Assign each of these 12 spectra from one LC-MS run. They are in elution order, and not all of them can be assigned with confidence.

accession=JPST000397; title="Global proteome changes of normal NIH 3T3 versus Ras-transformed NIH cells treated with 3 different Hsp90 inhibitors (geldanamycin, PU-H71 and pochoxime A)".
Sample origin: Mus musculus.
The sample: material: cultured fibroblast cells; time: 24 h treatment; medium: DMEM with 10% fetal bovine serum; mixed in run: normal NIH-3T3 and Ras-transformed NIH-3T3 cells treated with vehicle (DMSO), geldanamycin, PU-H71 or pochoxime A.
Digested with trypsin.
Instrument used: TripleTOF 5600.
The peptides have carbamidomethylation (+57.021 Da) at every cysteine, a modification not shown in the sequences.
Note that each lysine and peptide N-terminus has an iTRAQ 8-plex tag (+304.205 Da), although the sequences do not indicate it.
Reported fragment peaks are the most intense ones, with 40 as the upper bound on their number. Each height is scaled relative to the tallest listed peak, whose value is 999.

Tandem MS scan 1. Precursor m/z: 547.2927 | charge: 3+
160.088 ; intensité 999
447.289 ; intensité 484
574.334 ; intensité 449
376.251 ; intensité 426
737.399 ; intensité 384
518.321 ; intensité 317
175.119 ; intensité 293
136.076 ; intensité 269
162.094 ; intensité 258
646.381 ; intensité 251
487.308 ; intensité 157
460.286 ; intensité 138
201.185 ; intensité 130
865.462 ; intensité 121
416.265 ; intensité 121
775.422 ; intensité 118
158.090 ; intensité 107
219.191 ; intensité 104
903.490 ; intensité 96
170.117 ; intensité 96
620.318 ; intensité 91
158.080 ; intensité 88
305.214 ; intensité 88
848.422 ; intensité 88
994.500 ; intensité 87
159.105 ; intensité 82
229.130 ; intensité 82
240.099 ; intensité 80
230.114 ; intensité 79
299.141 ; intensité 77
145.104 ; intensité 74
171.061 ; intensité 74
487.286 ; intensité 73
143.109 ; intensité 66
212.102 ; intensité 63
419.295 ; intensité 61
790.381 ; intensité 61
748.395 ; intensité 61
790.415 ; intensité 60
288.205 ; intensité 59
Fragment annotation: 175.119 -> y1 | 416.265 -> y4 | 487.308 -> y5 | 574.334 -> y6 | 737.399 -> y7 | 865.462 -> y8 | 994.500 -> y9 | 376.251 -> b1 | 447.289 -> b2 | 518.321 -> b3 | 646.381 -> b4 | 775.422 -> b5 | 903.490 -> b6 | 158.090 -> y1-17 | 229.130 -> y2-17 | 848.422 -> y8-17 | 419.295 -> a2 | 212.102 -> internal-SAA-18 | 230.114 -> internal-SAA | 136.076 -> imm. Y | 305.214 -> cleaved tag
Top hit: AAAQEQYSAAVAR
Estimated confidence: confident, 99%
Modifications: only the fixed ones; Theoretical neutral mass: 1638.8632 Da; Backbone bonds with an ion: 10 of 12; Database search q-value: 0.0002; Protein's organism: Bos taurus

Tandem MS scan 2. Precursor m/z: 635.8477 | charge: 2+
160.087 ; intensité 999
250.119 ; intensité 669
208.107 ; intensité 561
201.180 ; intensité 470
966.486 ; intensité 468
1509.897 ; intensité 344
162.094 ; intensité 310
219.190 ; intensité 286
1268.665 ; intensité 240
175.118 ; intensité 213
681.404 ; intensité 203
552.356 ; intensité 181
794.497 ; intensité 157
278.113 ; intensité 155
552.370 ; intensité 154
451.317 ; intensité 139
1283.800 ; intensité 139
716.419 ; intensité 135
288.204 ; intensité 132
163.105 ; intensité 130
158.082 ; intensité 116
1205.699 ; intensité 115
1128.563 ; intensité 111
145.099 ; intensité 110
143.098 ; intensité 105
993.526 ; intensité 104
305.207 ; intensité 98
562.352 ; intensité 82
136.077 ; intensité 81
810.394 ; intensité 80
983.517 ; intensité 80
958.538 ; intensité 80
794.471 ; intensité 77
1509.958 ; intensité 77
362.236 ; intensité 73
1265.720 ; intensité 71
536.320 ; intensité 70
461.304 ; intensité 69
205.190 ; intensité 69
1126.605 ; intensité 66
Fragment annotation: 175.118 -> y1 | 288.204 -> y2 | 810.394 -> y6 | 362.236 -> b1 | 461.304 -> b2 | 562.352 -> b3 | 983.517 -> b6 | 136.077 -> imm. Y
Top hit: GVTYEELR
Estimated confidence: fairly confident, 90%
Modifications: only the fixed ones; Theoretical neutral mass: 1269.6872 Da; Backbone bonds with an ion: 5 of 7; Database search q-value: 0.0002; Protein's organism: Mus musculus

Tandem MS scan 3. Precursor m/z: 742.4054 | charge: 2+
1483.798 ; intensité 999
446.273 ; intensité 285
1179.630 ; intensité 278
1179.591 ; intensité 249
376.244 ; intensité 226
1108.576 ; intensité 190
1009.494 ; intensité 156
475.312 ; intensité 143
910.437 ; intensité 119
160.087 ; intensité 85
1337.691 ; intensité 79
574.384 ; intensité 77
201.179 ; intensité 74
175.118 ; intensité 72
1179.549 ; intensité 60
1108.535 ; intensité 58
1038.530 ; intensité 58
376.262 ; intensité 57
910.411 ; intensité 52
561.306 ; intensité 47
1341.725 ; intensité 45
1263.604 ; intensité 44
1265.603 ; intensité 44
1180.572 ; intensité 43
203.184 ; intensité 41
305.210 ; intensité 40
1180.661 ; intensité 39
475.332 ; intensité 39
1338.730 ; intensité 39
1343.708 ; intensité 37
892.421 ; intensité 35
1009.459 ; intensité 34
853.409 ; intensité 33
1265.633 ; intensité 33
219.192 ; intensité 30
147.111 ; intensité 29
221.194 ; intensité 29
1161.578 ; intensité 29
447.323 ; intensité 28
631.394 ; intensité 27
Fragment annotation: 175.118 -> y1 | 446.273 -> y4 | 561.306 -> y5 | 853.409 -> y7 | 910.437 -> y8 | 1009.494 -> y9 | 1108.576 -> y10 | 376.244 -> b1 | 475.312 -> b2 | 574.384 -> b3 | 1038.530 -> b7 | 892.421 -> y8-18 | 447.323 -> a2 | 1483.798 -> precursor | 305.210 -> cleaved tag
Top hit: AVVGYEDGTIR
Estimated confidence: confident, 99%
Modifications: only the fixed ones; Theoretical neutral mass: 1482.7985 Da; Backbone bonds with an ion: 7 of 10; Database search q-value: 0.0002; Protein's organism: Mus musculus

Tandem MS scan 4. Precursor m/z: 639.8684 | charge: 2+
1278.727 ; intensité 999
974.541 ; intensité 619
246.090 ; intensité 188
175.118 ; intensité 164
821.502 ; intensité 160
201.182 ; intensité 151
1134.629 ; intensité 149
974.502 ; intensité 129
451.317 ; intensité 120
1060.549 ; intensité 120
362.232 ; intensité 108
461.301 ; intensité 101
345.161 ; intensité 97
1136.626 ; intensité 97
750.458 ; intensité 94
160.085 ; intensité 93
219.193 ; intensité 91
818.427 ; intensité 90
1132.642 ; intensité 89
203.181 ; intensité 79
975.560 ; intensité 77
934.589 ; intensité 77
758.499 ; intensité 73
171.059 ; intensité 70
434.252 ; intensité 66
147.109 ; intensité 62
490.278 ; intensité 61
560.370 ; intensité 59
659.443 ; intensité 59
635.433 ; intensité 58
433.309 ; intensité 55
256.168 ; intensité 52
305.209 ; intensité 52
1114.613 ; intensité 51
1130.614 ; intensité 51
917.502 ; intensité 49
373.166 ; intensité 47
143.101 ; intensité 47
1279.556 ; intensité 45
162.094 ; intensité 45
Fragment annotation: 175.118 -> y1 | 490.278 -> y4 | 434.252 -> b1
Top hit: EILEFPAR
Estimated confidence: fairly confident, 90%
Modifications: only the fixed ones; Theoretical neutral mass: 1277.7286 Da; Backbone bonds with an ion: 3 of 7; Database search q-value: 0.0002

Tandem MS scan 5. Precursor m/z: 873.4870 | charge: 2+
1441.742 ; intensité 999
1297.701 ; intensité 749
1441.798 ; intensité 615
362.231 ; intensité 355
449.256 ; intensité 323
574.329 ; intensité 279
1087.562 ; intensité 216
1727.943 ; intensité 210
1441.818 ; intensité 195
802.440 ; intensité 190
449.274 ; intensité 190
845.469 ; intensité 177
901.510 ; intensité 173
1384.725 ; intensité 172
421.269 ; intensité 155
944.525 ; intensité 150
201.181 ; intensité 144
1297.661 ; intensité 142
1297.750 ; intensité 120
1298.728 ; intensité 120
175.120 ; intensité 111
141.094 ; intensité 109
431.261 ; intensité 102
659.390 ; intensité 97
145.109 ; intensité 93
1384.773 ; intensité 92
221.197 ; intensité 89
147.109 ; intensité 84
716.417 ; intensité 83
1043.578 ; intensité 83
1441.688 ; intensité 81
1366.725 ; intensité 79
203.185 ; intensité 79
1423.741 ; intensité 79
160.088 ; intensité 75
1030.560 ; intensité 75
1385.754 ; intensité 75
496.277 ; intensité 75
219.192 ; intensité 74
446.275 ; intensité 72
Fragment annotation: 175.120 -> y1 | 446.275 -> y4 | 574.329 -> y5 | 802.440 -> y7 | 901.510 -> y8 | 1030.560 -> y9 | 1087.562 -> y10 | 1297.701 -> y12 | 1384.725 -> y13 | 362.231 -> b1 | 449.274 -> b2 | 716.417 -> b5 | 845.469 -> b6 | 944.525 -> b7 | 1366.725 -> y13-18 | 431.261 -> b2-18 | 421.269 -> a2 | 496.277 -> internal-PLGEV
Top hit: GSPLGEVVEQGLTR
Estimated confidence: confident, 99%
Modifications: only the fixed ones; Theoretical neutral mass: 1744.9626 Da; Backbone bonds with an ion: 9 of 13; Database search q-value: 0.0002; Protein's organism: Mus musculus

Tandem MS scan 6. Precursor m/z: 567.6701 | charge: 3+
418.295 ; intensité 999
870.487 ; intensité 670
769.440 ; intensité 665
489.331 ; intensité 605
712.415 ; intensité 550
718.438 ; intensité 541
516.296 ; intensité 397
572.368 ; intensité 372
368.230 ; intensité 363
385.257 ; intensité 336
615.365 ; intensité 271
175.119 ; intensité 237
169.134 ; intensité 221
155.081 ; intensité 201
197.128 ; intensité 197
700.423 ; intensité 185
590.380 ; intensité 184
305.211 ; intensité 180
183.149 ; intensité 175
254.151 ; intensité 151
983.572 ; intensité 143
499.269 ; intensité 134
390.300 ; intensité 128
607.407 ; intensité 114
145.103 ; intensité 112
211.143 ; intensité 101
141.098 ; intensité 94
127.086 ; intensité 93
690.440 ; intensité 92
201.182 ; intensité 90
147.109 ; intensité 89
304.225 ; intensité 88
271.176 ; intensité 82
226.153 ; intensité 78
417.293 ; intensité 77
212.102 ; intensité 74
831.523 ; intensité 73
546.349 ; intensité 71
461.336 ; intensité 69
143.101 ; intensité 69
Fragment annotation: 175.119 -> y1 | 385.257 -> y3 | 516.296 -> y4 | 615.365 -> y5 | 712.415 -> y6 | 769.440 -> y7 | 870.487 -> y8 | 983.572 -> y9 | 418.295 -> b1 | 489.331 -> b2 | 590.380 -> b3 | 718.438 -> b4 | 831.523 -> b5 | 271.176 -> y2-17 | 368.230 -> y3-17 | 499.269 -> y4-17 | 572.368 -> b3-18 | 700.423 -> b4-18 | 390.300 -> a1 | 461.336 -> a2 | 690.440 -> a4 | 127.086 -> internal-GP-28 | 155.081 -> internal-GP | 169.134 -> internal-PV-28 | 183.149 -> internal-PI-28 | 197.128 -> internal-PV | 211.143 -> internal-PI | 254.151 -> internal-GPV | 305.211 -> cleaved tag
Top hit: LATQLTGPVMPIR
Estimated confidence: confident, 99%
Modifications: only the fixed ones; Theoretical neutral mass: 1699.9962 Da; Backbone bonds with an ion: 11 of 12; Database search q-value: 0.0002; Protein's organism: Mus musculus

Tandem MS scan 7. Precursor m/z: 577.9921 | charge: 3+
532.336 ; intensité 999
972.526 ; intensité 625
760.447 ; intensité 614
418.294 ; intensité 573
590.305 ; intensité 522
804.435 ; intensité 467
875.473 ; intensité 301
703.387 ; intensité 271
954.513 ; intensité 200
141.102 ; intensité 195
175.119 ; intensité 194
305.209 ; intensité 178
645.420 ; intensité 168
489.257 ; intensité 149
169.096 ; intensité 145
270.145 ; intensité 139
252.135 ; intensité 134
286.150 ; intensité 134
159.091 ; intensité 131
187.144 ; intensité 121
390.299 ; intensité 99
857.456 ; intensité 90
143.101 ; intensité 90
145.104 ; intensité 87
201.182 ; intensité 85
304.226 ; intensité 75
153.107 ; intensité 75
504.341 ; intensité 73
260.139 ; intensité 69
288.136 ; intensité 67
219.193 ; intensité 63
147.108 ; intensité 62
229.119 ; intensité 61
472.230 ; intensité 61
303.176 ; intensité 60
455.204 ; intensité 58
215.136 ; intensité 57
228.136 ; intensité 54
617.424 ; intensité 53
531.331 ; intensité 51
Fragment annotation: 175.119 -> y1 | 303.176 -> y2 | 489.257 -> y3 | 590.305 -> y4 | 703.387 -> y5 | 804.435 -> y6 | 875.473 -> y7 | 972.526 -> y8 | 418.294 -> b1 | 532.336 -> b2 | 645.420 -> b3 | 760.447 -> b4 | 286.150 -> y2-17 | 472.230 -> y3-17 | 857.456 -> y7-18 | 954.513 -> y8-18 | 390.299 -> a1 | 504.341 -> a2 | 617.424 -> a3 | 141.102 -> internal-PA-28 | 169.096 -> internal-PA | 228.136 -> internal-NI | 229.119 -> internal-ID | 252.135 -> internal-PAT-18 | 260.139 -> internal-TW-28 | 270.145 -> internal-PAT | 288.136 -> internal-TW | 159.091 -> imm. W
Top hit: LNIDPATITWQR
Estimated confidence: confident, 99%
Modifications: only the fixed ones; Theoretical neutral mass: 1730.9622 Da; Backbone bonds with an ion: 11 of 11; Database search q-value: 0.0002; Protein's organism: Mus musculus

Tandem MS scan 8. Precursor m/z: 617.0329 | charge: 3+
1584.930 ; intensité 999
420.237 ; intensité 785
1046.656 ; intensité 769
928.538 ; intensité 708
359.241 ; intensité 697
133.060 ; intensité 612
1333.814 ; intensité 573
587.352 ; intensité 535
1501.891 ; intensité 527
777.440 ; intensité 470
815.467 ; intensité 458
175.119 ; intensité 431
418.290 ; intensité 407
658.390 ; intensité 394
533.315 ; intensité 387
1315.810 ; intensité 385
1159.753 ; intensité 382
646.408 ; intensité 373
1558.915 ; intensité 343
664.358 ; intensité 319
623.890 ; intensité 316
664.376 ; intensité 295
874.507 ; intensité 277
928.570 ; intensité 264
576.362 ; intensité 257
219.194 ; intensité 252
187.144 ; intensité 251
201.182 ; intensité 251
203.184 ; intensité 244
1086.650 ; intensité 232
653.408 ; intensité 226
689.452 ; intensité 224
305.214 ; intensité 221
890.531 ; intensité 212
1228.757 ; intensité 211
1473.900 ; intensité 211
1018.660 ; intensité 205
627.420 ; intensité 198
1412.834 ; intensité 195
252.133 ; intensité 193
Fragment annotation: 175.119 -> y1 | 576.362 -> b3 | 689.452 -> b4 | 305.214 -> cleaved tag
Top hit: SALLPNPLELQPPR
Estimated confidence: tentative, 60%

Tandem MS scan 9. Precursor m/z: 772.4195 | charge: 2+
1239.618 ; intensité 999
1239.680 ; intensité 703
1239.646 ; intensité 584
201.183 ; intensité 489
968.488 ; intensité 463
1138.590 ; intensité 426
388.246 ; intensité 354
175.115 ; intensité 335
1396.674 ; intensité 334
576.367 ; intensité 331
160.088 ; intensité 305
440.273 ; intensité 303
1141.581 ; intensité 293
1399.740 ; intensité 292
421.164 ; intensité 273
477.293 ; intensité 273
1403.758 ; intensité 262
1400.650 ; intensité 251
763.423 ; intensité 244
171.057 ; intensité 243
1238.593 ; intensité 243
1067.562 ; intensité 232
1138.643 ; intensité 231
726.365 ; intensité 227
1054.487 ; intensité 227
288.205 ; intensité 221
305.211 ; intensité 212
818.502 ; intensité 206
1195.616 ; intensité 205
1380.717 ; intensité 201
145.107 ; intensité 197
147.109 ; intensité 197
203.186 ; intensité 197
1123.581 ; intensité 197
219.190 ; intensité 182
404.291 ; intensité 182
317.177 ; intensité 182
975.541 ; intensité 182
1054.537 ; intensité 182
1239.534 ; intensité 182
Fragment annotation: 726.365 -> y6 | 968.488 -> y8 | 1067.562 -> y9 | 1138.590 -> y10 | 477.293 -> b2 | 576.367 -> b3 | 818.502 -> b5 | 763.423 -> precursor-18^2 | 305.211 -> cleaved tag
Top hit: TAVLETMTAFR
Estimated confidence: fairly confident, 90%
Modifications: only the fixed ones; Theoretical neutral mass: 1542.8383 Da; Backbone bonds with an ion: 4 of 10; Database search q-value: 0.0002; Protein's organism: Mus musculus

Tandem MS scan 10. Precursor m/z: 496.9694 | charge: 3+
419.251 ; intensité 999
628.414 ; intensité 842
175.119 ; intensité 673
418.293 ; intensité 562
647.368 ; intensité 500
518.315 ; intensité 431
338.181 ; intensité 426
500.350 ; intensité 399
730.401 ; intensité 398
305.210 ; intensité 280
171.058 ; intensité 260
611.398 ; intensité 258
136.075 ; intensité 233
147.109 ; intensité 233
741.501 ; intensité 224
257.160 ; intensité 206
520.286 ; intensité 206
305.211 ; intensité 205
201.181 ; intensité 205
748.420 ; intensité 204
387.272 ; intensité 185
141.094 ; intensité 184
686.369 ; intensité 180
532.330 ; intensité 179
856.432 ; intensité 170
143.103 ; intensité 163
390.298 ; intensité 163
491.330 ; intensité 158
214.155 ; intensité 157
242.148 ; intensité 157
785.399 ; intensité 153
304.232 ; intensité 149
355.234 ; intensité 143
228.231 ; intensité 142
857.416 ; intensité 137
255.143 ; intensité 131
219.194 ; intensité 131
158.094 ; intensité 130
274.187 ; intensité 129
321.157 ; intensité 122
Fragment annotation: 175.119 -> y1 | 274.187 -> y2 | 387.272 -> y3 | 500.350 -> y4 | 628.414 -> y5 | 741.501 -> y6 | 418.293 -> b1 | 532.330 -> b2 | 647.368 -> b3 | 748.420 -> b4 | 158.094 -> y1-17 | 257.160 -> y2-17 | 611.398 -> y5-17 | 730.401 -> b4-18 | 390.298 -> a1 | 214.155 -> internal-IQ-28 | 242.148 -> internal-IQ | 355.234 -> internal-IQL | 305.211 -> cleaved tag
Top hit: LNDTIQLLVR
Estimated confidence: confident, 99%
Modifications: only the fixed ones; Theoretical neutral mass: 1487.8978 Da; Backbone bonds with an ion: 9 of 9; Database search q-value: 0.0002; Protein's organism: Mus musculus

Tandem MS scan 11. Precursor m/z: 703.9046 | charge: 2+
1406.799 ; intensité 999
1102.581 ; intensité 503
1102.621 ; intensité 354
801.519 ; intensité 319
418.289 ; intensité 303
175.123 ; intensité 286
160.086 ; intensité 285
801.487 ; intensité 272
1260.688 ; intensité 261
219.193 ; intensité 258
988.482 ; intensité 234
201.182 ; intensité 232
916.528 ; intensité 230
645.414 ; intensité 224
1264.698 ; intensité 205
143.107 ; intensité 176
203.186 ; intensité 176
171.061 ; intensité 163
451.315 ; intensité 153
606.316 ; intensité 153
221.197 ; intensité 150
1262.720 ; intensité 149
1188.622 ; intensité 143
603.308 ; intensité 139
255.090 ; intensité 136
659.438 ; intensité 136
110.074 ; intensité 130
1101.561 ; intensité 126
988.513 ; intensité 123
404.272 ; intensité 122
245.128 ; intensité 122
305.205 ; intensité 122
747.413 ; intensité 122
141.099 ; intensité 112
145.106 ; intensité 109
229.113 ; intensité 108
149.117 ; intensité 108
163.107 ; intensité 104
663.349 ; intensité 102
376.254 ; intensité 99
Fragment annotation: 645.414 -> y5 | 801.487 -> y7 | 916.528 -> y8 | 606.316 -> b2 | 663.349 -> b3 | 988.513 -> b6-18
Top hit: WDGVPFILR
Estimated confidence: fairly confident, 90%
Modifications: only the fixed ones; Theoretical neutral mass: 1405.8025 Da; Backbone bonds with an ion: 4 of 8; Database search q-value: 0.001

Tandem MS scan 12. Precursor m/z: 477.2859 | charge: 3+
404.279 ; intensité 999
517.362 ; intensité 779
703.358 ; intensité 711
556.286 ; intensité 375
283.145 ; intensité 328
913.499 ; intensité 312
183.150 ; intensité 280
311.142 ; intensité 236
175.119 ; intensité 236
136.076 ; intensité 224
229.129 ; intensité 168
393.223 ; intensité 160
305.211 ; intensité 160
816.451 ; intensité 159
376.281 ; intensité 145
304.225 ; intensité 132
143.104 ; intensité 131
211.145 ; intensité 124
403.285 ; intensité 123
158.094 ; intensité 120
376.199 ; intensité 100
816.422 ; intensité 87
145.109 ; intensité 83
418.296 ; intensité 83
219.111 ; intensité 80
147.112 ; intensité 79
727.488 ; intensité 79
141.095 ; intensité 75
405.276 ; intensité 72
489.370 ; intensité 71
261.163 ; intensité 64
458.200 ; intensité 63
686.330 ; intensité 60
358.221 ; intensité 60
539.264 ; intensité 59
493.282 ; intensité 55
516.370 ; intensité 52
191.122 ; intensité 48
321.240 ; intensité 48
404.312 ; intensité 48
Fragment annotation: 175.119 -> y1 | 393.223 -> y3 | 556.286 -> y4 | 703.358 -> y5 | 913.499 -> y7 | 404.279 -> b1 | 517.362 -> b2 | 727.488 -> b4 | 158.094 -> y1-17 | 229.129 -> y2-17 | 376.199 -> y3-17 | 539.264 -> y4-17 | 686.330 -> y5-17 | 376.281 -> a1 | 489.370 -> a2 | 183.150 -> internal-LP-28 | 211.145 -> internal-LP | 219.111 -> internal-FA | 136.076 -> imm. Y | 305.211 -> cleaved tag
Top hit: VLPIFYFAR
Estimated confidence: confident, 99%
Modifications: only the fixed ones; Theoretical neutral mass: 1428.8436 Da; Backbone bonds with an ion: 6 of 8; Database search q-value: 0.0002; Protein's organism: Mus musculus